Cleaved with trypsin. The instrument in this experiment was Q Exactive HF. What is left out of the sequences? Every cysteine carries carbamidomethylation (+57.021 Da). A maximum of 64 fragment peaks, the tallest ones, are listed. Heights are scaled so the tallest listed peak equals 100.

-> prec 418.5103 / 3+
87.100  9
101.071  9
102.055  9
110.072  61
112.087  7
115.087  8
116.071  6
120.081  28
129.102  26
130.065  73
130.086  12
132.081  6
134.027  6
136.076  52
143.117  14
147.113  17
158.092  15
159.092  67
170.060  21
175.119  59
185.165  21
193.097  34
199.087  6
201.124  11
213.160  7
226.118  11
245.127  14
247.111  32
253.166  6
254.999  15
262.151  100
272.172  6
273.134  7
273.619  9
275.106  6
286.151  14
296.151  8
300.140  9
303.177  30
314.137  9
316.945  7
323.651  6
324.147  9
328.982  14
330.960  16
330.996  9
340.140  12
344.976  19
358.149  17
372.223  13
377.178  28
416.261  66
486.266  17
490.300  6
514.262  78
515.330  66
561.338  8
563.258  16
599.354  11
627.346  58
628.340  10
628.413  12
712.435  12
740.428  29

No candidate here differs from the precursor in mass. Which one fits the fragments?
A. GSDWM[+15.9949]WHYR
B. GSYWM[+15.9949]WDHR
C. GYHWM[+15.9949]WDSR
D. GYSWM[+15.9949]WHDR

C, which is GYHWM[+15.9949]WDSR.

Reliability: near certain
Ion assignments: 175.119: y1+, 262.151: y2+, 377.178: y3+, 563.258: y4+, 358.149: b3+, 158.092: y1-NH3+, 245.127: y2-NH3+, 273.619: y4-NH3++, 340.140: b3-H2O+, 193.097: a2+, 110.072: imm H, 112.087: imm R-NH3, 136.076: imm Y, 159.092: imm W
Looks chimeric with: IRDEILVIQR [z=3] - 303.177: y2+, 416.261: y3+, 514.262: b4+, 515.330: y4+, 627.346: b5+, 628.413: y5+, 740.428: b6+